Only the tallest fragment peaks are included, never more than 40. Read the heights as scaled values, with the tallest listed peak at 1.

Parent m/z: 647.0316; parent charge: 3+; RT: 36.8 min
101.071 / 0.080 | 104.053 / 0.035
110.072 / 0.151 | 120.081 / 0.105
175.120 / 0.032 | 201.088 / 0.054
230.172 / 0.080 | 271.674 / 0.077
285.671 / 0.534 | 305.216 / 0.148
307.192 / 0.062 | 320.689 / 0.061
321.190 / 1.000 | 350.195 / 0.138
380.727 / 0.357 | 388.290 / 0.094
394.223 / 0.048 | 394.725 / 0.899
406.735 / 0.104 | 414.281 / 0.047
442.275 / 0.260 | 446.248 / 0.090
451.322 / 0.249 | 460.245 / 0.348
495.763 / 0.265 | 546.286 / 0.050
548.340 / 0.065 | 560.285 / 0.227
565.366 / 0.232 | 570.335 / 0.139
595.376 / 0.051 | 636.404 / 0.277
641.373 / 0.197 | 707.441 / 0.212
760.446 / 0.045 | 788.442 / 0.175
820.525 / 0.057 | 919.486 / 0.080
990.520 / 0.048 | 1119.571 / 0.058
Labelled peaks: 451.322: y1, 565.366: y2, 636.404: y3, 707.441: y4, 820.525: y5, 442.275: b1, 570.335: b2, 285.671: b2^2, 641.373: b3, 321.190: b3^2, 788.442: b4, 394.725: b4^2, 919.486: b5, 460.245: b5^2, 990.520: b6, 495.763: b6^2, 1119.571: b7, 560.285: b7^2, 548.340: y2-NH3, 414.281: a1, 760.446: a4, 201.088: int. AE, 101.071: imm Q, 104.053: imm M, 110.072: imm H, 120.081: imm F, 305.216: intact tag
Potential peptides:
1) [TMTpro]-HQAFMAELAANK[TMTpro]: 0.99
Elemental formula: C74[13C]14H141N19[15N]4O23S
Explained intensity: 83%
Cleavages seen: 11 of 11
Observed mass: 1938.073 Da
Order not fixed by the main ion series: none

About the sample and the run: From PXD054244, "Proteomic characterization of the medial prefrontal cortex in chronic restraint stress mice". Species of origin: Mus musculus. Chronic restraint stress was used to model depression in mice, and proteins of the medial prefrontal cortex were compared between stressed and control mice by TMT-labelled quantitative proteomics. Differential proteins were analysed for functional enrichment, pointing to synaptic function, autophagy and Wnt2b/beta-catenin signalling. Recorded for this sample: material: medial prefrontal cortex. Digest: trypsin. For these measurements the instrument was Orbitrap Fusion Lumos.